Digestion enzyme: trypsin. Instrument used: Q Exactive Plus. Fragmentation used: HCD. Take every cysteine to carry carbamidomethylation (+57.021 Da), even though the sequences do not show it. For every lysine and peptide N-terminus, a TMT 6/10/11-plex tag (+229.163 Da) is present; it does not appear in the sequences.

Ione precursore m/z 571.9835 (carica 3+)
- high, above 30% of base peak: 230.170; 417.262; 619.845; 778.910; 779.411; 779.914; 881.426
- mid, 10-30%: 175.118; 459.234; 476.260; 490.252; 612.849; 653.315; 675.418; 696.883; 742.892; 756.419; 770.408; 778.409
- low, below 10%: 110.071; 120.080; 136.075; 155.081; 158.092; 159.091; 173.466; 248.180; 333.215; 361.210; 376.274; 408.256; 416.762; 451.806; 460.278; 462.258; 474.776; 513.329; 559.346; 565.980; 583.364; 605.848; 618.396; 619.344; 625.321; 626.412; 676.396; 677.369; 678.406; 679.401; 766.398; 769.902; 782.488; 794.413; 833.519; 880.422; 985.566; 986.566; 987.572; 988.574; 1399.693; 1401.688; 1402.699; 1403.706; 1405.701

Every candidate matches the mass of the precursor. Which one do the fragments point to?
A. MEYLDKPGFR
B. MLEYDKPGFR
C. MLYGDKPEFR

Result: A, MEYLDKPGFR. b and y ions matched to peaks: 14 for A, 12 for B and 5 for C.

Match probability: 99%
Peak identities:
y1	175.12
y4	476.26
y5	833.52
y5++	417.26
y6++	474.78
y8++	612.85
y9++	677.37
b1	361.21
b2	490.25
b3	653.32
b4	766.40
b5	881.43
b6++	619.85
b8++	696.88
y1-NH3	158.09
y4-NH3	459.23
a1	333.22
a2	462.26
a3	625.32
parent-H2O+++	565.98
internal PG	155.08
imm(F)	120.08
imm(Y)	136.08
tag ion	230.17